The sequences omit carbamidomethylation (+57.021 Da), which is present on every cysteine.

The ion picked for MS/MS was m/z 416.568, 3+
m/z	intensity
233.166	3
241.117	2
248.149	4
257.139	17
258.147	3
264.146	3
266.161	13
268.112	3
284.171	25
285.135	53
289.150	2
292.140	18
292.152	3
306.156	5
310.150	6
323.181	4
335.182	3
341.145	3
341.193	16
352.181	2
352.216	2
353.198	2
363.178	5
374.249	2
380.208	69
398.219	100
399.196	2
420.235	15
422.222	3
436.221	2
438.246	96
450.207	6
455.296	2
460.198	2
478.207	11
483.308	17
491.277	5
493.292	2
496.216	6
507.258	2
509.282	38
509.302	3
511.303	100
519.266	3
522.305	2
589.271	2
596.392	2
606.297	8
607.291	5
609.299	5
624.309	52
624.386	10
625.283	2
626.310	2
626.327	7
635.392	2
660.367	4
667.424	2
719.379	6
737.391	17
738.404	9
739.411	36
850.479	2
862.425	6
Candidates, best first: {"HFIILDAPGHK": "99%"}
Mods: none
Molecular formula: C59H90N16O14
Explained intensity: 83%
Bonds covered: 8 of 10
Residues whose order the peaks leave open: H1-F2, H10-K11
Fragment assignments:
398.219,b3
511.303,b4
438.246,y4
380.208,b3-H2O
285.135,b2
624.309,y6
509.282,y5
739.411,b6
284.171,y2
292.140,internal PGH
737.391,y7
257.139,a2
483.308,a4
341.193,y3
420.235,y4-H2O
266.161,y2-H2O
624.386,b5
606.297,y6-H2O
719.379,y7-H2O
363.178,internal APGH
323.181,y3-H2O
341.145,internal DAPG
493.292,b4-H2O
850.479,y8
596.392,a5

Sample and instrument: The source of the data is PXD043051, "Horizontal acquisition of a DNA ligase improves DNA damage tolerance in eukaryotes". The sample was taken from Adineta vaga. Sample details: material: whole animal soluble protein extract. Proteins were proteolysed with trypsin. Measurements were performed with timsTOF Pro as the instrument.